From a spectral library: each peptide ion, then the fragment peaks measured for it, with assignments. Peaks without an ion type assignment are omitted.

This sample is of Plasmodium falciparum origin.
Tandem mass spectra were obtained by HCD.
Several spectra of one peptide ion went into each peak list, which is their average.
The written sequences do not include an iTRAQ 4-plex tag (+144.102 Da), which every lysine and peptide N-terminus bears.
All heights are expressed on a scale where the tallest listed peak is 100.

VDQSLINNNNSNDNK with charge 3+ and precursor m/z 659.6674
145.109 57 intact tag
184.073 22 int(NS-H2O)
202.083 11 int(NS)
228.135 15 int(IN)
229.094 35 int(NN)
230.079 12 int(ND)
244.179 13 b1
291.216 98 y1
359.207 37 b2
388.233 20 y2-NH3
405.260 100 y2
487.267 41 b3
520.287 26 y3
556.288 68 b4-H2O
574.299 87 b4
634.332 26 y4
669.373 58 b5-H2O
687.384 67 b5
721.365 29 y5
800.468 21 b6
835.409 13 y6
Match probability: 0.99

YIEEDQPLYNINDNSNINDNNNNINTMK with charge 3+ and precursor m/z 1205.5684
136.076 24 imm(Y)
145.108 19 intact tag
183.149 12 int(PL-CO)
184.072 7 int(NS-H2O)
200.139 9 int(NI-CO)
202.082 10 int(NS)
211.144 11 int(PL)
228.135 16 int(NI)
229.093 10 int(NN)
230.077 14 int(ND)
278.113 10 int(YN)
291.215 92 y1
308.173 26 b1
421.256 19 b2
422.256 52 y2
488.250 11 int(PLYN)
522.304 8 a3
523.304 47 y3
550.301 48 b3
619.336 11 y4-H2O
620.319 15 y4-NH3
637.347 88 y4
679.343 35 b4
750.430 22 y5
776.360 8 b5-H2O
794.370 80 b5
864.473 15 y6
894.431 15 a6
904.418 10 b6-H2O
922.428 100 b6
978.516 9 y7
1019.480 11 b7
1132.561 12 b8
Match probability: 0.99